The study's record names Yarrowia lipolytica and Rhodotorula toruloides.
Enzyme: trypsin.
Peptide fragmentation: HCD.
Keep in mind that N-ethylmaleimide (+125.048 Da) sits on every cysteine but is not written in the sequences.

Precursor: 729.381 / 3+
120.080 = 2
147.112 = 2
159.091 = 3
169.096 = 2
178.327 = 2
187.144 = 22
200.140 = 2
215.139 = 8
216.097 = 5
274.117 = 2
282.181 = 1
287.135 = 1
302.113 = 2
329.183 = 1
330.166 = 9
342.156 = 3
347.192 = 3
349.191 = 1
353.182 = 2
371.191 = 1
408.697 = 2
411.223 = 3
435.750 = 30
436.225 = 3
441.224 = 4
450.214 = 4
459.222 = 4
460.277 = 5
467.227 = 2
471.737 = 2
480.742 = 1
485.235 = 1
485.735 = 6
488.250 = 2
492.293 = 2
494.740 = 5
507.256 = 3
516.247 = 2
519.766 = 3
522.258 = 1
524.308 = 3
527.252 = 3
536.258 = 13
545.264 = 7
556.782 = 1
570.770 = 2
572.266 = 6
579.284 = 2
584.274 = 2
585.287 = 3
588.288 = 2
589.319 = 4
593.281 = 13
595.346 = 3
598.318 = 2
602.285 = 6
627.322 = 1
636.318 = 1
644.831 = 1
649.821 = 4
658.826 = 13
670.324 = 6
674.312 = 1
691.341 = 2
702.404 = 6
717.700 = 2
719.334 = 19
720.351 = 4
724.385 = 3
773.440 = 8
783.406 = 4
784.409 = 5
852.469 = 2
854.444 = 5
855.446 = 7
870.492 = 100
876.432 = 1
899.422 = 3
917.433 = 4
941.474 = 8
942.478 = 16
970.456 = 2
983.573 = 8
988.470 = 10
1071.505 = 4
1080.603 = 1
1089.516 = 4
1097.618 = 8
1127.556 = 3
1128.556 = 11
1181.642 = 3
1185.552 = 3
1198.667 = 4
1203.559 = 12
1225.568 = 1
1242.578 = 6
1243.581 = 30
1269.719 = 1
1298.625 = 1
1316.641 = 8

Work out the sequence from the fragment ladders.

The precursor at m/z 729.381, charge 3+, has a neutral mass of 2185.121 Da.

y series, read from the C-terminus, beginning at water plus a proton (19.018):
y1 147.112: +128.094 = K
y3 347.192: +200.080 = possibly A + E (order not shown)
y4 460.277: +113.085 = L/I
y5 589.319: +129.042 = E
y6 702.404: +113.085 = L/I
y7 773.440: +71.036 = A
y8 870.492: +97.052 = P
y9 983.573: +113.081 = L/I
y10 1097.618: +114.045 = N
y11 1198.667: +101.049 = T
Last y ion to MH+: 987.46 = unidentified residues

With a proton (1.007) as the starting point, the b ladder from the N-terminus reads:
b? 342.156: +341.149 = possibly C(+125.05) + L/I (order not shown)
b? 441.224: +99.068 = V
b? 572.266: +131.042 = M
b? 719.334: +147.068 = F
b? 917.433: +198.099 = possibly P + T (order not shown)
b? 988.470: +71.037 = A
b? 1089.516: +101.046 = T
b? 1203.559: +114.043 = N
b? 1316.641: +113.082 = L/I

So far the sequence reads [341.149 Da]VMF[198.099 Da]ATNLPALEL[200.080 Da]K, with masses in place of the unread parts. Each L may be isoleucine.

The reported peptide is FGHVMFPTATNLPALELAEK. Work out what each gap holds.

341.149 = FGH (calculated 341.149)
198.099 = PT (calculated 198.100)
200.080 = AE (calculated 200.080)
Calculated mass 2185.124 Da; observed 2185.121 Da.

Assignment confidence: secure, 99%
Matched peaks: 120.080 = Imm-F | 147.112 = y1 | 169.096 = int(PA) | 216.097 = int(TN) | 282.181 = int(LPA) | 287.135 = int(ATN) | 329.183 = y3-H2O | 330.166 = y3-NH3 | 342.156 = b3 | 347.192 = y3 | 371.191 = int(PTAT) | 408.697 = b7²⁺ | 411.223 = int(PALE) | 435.750 = y8²⁺ | 441.224 = b4 | 450.214 = b8-H2O²⁺ | 459.222 = b8²⁺ | 460.277 = y4 | 485.235 = int(PTATN) | 485.735 = b9-H2O²⁺ | 492.293 = y9²⁺ | 494.740 = b9²⁺ | 524.308 = int(PALEL) | 536.258 = b10-H2O²⁺ | 545.264 = b10²⁺ | 572.266 = b5 | 589.319 = y5 | 593.281 = b11-H2O²⁺ | 595.346 = int(PALELA) | 598.318 = int(PTATNL) | 602.285 = b11²⁺ | 649.821 = b12-H2O²⁺ | 658.826 = b12²⁺ | 691.341 = a6 | 702.404 = y6 | 719.334 = b6 | 773.440 = y7 | 870.492 = y8 | 899.422 = b8-H2O | 917.433 = b8 | 970.456 = b9-H2O | 983.573 = y9 | 988.470 = b9 | 1071.505 = b10-H2O | 1080.603 = y10-NH3 | 1089.516 = b10 | 1097.618 = y10 | 1181.642 = y11-NH3 | 1185.552 = b11-H2O | 1198.667 = y11 | 1203.559 = b11 | 1298.625 = b12-H2O | 1316.641 = b12